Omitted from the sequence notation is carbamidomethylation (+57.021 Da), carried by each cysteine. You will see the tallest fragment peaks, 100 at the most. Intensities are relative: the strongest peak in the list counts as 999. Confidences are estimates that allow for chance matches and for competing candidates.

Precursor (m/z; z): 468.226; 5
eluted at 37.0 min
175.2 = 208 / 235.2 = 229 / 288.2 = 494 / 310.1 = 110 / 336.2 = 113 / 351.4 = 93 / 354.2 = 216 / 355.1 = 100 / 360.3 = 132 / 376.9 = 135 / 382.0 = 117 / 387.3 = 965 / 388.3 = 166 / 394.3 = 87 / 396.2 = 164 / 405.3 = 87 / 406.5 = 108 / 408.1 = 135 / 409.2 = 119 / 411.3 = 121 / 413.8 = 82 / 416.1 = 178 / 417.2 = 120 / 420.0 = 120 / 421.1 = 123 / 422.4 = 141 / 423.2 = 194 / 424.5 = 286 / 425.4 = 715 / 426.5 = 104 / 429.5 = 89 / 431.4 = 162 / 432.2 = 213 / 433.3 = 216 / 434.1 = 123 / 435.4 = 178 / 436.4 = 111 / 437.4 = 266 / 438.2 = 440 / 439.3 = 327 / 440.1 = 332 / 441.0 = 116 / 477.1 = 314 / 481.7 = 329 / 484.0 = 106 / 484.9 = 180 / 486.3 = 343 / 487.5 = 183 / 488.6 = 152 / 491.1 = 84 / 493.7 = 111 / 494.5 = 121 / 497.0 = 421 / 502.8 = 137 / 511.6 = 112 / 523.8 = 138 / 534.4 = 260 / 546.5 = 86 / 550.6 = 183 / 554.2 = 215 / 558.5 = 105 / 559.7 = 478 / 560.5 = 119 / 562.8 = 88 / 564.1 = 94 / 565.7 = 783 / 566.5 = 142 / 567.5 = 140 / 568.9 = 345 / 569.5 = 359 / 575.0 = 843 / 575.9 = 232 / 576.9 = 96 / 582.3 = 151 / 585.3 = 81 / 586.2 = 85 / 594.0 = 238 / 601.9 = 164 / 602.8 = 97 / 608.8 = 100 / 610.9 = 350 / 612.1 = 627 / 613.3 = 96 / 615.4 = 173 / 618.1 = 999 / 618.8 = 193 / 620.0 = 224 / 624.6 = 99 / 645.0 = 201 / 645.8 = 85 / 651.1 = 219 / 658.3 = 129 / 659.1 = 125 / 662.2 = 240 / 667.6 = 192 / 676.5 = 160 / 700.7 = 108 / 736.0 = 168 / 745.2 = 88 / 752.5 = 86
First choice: none found
Observed mass: 2336.094 Da

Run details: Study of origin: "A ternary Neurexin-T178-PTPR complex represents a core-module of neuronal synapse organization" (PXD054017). Species listed for the study: Mus musculus and Rattus norvegicus. Recorded for this sample: material: brain membrane fraction; genotype: HA-NLGN1 knock-in; treatment: affinity purification with anti-HA-NLGN1; method: Orbitrap Elite, CID top10. Proteins were cut into peptides with trypsin. Fragment tolerance: 0.5 m/z.